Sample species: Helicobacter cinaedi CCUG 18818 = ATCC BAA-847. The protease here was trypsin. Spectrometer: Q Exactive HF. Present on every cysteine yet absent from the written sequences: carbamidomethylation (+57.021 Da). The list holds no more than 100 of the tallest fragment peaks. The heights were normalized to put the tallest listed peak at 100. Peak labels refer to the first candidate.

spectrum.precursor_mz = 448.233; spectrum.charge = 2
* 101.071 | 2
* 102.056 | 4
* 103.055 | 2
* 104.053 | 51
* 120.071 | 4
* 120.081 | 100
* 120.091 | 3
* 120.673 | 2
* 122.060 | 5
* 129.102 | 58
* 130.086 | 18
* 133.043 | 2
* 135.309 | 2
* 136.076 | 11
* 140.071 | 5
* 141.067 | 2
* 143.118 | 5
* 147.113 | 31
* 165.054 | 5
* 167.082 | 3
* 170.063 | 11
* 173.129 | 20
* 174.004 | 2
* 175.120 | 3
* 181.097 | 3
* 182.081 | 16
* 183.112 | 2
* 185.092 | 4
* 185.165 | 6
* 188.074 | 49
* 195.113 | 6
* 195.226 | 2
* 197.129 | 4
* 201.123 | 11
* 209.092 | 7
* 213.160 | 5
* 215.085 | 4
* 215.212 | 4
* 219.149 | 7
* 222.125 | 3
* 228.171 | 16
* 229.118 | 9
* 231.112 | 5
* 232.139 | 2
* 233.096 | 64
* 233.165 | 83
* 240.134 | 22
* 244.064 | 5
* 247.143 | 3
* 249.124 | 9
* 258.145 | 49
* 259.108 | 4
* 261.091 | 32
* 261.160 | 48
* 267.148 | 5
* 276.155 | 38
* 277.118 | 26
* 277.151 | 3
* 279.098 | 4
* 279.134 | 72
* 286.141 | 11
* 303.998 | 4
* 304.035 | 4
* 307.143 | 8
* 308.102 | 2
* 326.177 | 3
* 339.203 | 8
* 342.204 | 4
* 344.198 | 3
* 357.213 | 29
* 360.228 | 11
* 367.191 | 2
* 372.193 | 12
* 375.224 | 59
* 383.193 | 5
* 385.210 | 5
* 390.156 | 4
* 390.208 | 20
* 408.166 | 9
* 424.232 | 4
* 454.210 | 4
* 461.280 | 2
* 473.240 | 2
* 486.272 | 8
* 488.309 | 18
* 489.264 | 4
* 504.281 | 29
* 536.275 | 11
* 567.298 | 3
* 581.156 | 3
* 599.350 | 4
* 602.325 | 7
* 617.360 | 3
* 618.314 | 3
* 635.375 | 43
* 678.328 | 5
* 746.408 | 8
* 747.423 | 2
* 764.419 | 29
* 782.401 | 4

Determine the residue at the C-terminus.
K (lysine).

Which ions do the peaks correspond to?
147.113  y1 +K
276.155  y2 +E
375.224  y3 +V
488.309  y4 +I
635.375  y5 +F
764.419  y6 +E
261.091  b2 +ME
129.102  y1-H2O
130.086  y1-NH3
258.145  y2-H2O
357.213  y3-H2O
617.360  y5-H2O
746.408  y6-H2O
233.096  a2
185.165  int(IV-CO)
201.123  int(VE-CO)
213.160  int(IV)
229.118  int(VE)
233.165  int(FI-CO)
249.124  int(EF-CO)
259.108  int(EF-H2O)
261.160  int(FI)
277.118  int(EF)
342.204  int(IVE)
360.228  int(FIV)
102.056  immonium E
104.053  immonium M
120.081  immonium F

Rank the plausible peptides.
MEFIVEK
Estimated probability: 99%
Also possible: none

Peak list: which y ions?
y1, y2, y3, y4, y5 and y6.

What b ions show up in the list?
b2.

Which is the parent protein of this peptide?
50S ribosomal protein L3 (rplC, A0AAI8MLM1), residues 1 to 7.

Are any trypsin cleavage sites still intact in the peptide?
The peptide contains none.